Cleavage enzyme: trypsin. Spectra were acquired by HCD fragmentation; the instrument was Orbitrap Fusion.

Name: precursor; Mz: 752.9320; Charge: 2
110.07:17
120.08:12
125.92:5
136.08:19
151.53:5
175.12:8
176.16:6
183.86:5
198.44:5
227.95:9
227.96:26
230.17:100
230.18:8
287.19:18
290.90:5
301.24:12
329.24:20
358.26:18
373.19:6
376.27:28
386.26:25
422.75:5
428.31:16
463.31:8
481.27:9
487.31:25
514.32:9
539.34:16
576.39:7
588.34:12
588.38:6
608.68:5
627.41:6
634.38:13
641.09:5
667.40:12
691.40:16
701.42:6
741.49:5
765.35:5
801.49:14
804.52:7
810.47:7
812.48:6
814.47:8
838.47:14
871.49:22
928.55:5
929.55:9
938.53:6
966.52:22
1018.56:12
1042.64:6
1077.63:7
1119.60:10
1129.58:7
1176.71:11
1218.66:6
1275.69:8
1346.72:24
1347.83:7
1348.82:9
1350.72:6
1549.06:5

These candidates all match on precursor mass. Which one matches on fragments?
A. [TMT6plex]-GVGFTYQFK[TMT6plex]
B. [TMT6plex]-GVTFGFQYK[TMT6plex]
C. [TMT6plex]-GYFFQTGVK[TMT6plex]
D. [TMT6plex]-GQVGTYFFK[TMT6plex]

Pick B, [TMT6plex]-GVTFGFQYK[TMT6plex]. Series b and y, matched ions: 8 for A, 16 for B, 4 for C and 5 for D.

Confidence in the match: confident, 99%
Peak identities: 230.17 = cleaved tag; 376.27 = y1; 386.26 = b2; 487.31 = b3; 871.49 = y5; 966.52 = b7; 136.08 = Y immonium; 358.26 = a2; 287.19 = b1; 691.40 = b5; 539.34 = y2; 838.47 = b6; 634.38 = b4; 120.08 = F immonium; 1018.56 = y6; 667.40 = y3; 1119.60 = y7; 814.47 = y4; 1129.58 = b8; 810.47 = a6; 938.53 = a7; 1218.66 = y8